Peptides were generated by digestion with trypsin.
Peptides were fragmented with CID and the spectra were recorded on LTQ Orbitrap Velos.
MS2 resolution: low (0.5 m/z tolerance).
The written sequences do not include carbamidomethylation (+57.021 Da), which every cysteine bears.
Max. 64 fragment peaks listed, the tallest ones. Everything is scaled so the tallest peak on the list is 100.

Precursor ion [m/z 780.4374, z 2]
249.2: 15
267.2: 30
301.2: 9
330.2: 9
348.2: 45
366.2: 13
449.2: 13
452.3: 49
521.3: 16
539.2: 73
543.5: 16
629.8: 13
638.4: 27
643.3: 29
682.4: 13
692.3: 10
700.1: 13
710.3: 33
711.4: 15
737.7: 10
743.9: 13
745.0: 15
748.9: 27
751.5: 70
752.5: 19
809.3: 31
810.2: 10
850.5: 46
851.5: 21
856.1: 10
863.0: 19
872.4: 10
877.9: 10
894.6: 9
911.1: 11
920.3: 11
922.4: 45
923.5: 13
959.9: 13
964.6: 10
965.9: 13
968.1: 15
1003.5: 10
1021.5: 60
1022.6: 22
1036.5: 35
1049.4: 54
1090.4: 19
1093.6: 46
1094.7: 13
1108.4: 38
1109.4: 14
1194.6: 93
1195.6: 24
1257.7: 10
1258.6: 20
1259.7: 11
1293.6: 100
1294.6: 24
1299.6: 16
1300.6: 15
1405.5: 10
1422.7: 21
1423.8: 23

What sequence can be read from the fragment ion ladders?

The 2+ precursor at m/z 780.4374 corresponds to a neutral mass of 1558.860 Da.

y ladder from the C-terminus, baseline water + proton = 19.018:
y? 452.3: +433.3 = a gap, left open
y? 539.2: +86.9 = S
y? 638.4: +99.2 = V
y? 751.5: +113.1 = L/I
y? 850.5: +99.0 = V
y? 1036.5: +186.0 = W
y? 1093.6: +57.1 = G
y? 1194.6: +101.0 = T
y? 1293.6: +99.0 = V
y? 1422.7: +129.1 = E
The gap from the last y ion to the whole peptide (MH+) is 137.2, which corresponds to H

b series, read from the N-terminus, beginning at a proton (1.007):
b? 366.2: +365.2 = a gap, left open
b? 710.3: +344.1 = a gap, left open
b? 809.3: +99.0 = V
b? 922.4: +113.1 = L/I
b? 1021.5: +99.1 = V
b? 1108.4: +86.9 = S
b? 1405.5: +297.1 = maybe C(+57.02) + H; order not shown
Last b -> MH+ - H2O (whole peptide): 136.4 = a gap, left open

Result: HEVTGWVLVS<gap 297.1><gap 136.4>, incomplete where a mass is shown. Each L may be isoleucine.

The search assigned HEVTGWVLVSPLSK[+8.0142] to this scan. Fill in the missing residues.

297.1 = PLS (calculated 297.169)
136.4 = K[+8.0142] (calculated 136.109)
Peptide mass: 1558.860 Da (calculated).

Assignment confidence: confident, 99%
What each peak is: 1293.6 y12 | 1194.6 y11 | 539.2 y5 | 751.5 y7 | 1021.5 b9 | 452.3 y4 | 850.5 y8 | 1093.6 y10 | 922.4 b8 | 348.2 b3-H2O | 1108.4 b10 | 1036.5 y9 | 710.3 b6 | 809.3 b7 | 638.4 y6 | 1294.6 y12+i | 1195.6 y11+i | 1423.8 y13+i | 1022.6 b9+i | 1422.7 y13 | 851.5 y8+i | 1090.4 b10-H2O | 752.5 y7+i | 521.3 y5-H2O | 711.4 b6+i | 1109.4 b10+i | 366.2 b3 | 923.5 b8+i | 449.2 b4-H2O | 1094.7 y10+i | 810.2 b7+i | 1405.5 b13 | 1003.5 b9-H2O | 692.3 b6-H2O